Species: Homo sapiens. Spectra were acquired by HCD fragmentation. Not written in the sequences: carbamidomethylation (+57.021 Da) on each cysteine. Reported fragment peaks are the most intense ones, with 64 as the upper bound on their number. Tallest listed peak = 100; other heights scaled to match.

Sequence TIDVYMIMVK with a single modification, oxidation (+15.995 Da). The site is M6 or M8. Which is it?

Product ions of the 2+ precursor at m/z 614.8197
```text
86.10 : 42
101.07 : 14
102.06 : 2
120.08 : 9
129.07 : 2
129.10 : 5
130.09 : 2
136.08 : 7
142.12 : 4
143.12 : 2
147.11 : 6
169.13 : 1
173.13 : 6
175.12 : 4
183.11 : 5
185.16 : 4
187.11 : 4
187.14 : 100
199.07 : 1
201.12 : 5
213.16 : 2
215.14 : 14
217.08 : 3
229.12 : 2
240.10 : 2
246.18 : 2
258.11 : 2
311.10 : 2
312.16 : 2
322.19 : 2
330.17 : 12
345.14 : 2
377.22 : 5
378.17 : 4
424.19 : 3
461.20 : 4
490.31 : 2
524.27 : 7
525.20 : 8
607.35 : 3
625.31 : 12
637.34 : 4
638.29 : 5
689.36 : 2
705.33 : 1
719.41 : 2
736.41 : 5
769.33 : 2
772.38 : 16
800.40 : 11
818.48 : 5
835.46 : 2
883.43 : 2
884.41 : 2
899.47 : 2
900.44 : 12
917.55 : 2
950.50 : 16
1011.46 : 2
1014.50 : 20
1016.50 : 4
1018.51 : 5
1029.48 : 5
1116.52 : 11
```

The answer is M6, corresponding to TIDVYM(+15.99)IMVK. What is seen for y3 at 377.22 and y4 at 490.31 fits M6 and does not fit M8.

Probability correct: 99%
Explained peaks:
  86.10 immonium L/I
  129.10 y1-H2O
  130.09 y1-NH3
  136.08 immonium Y
  147.11 y1
  187.14 a2
  201.12 internal ID-CO
  215.14 b2
  229.12 internal ID
  246.18 y2
  311.10 internal YM(+15.99)
  312.16 b3-H2O
  330.17 b3
  377.22 y3
  378.17 internal DVY
  424.19 internal YM(+15.99)I
  490.31 y4
  525.20 internal DVYM(+15.99)
  637.34 y5
  736.41 y6-CH4SO
  800.40 y6
  899.47 y7
  950.50 y8-CH4SO
  1014.50 y8